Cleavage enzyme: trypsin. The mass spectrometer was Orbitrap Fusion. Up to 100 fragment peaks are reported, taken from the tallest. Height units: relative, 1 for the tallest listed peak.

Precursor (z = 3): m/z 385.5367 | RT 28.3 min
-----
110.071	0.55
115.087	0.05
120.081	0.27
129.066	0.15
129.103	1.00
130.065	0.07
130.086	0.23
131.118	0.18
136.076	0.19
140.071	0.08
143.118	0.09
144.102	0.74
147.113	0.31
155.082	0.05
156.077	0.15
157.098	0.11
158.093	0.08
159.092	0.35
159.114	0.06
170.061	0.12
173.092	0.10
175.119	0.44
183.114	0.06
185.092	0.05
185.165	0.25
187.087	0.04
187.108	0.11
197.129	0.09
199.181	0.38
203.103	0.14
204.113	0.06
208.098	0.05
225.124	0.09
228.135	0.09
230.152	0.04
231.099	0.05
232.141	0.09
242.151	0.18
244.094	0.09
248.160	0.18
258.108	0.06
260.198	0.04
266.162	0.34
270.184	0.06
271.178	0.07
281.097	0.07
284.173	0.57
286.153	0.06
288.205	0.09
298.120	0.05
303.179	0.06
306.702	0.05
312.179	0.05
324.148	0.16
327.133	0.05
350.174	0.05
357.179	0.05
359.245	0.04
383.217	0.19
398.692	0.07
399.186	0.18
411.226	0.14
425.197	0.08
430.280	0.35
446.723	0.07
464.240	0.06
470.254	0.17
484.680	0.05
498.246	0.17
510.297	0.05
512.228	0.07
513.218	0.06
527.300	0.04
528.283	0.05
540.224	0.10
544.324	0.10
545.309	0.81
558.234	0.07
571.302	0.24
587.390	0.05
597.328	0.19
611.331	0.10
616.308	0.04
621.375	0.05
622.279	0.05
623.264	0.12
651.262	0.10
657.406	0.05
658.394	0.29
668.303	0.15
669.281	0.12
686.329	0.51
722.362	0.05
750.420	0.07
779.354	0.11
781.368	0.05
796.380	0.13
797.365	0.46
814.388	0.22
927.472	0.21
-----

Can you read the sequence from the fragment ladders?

The neutral mass is 1153.588 Da for the 3+ precursor at m/z 385.5367.

From a start of water plus a proton (19.018), the y ions read from the C-terminal end:
y1 147.113: +128.095 = K
y2 284.173: +137.060 = H
y3 470.254: +186.081 = W
y4 571.302: +101.048 = T
y5 686.329: +115.027 = D
y6 814.388: +128.059 = Q
y7 927.472: +113.084 = L/I
Intact peptide (MH+) less the final y ion: 227.12 = perhaps A + R, or L/I + N, or Q + V (order unknown)

b ions in order from the N-terminus, measured from a proton (1.007):
b? 129.066: +128.059 = perhaps Q, or A + G (order unknown)
b? 228.135: +99.069 = V

Sequence with mass gaps: [gap 128.059]VLQDTWHK. I and L are not distinguished.

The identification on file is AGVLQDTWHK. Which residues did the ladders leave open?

128.059: AG, 128.059 by calculation
The peptide's calculated mass is 1153.588 Da.

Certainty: 0.99
What each peak is: y1-H2O = 129.103; y2 = 284.173; imm. H = 110.071; y5 = 686.329; y6-NH3 = 797.365; imm. W = 159.092; y2-H2O = 266.162; y1 = 147.113; y4 = 571.302; y1-NH3 = 130.086; y6 = 814.388; y7 = 927.472; y6-NH3(2+) = 399.186; y3 = 470.254; b2 = 129.066; y6-H2O = 796.380; int DTWH = 540.224; b3 = 228.135; int TWH = 425.197; y6-H2O(2+) = 398.692; y7(2+) = 464.240; y4(2+) = 286.153; int GVL = 270.184; int LQD = 357.179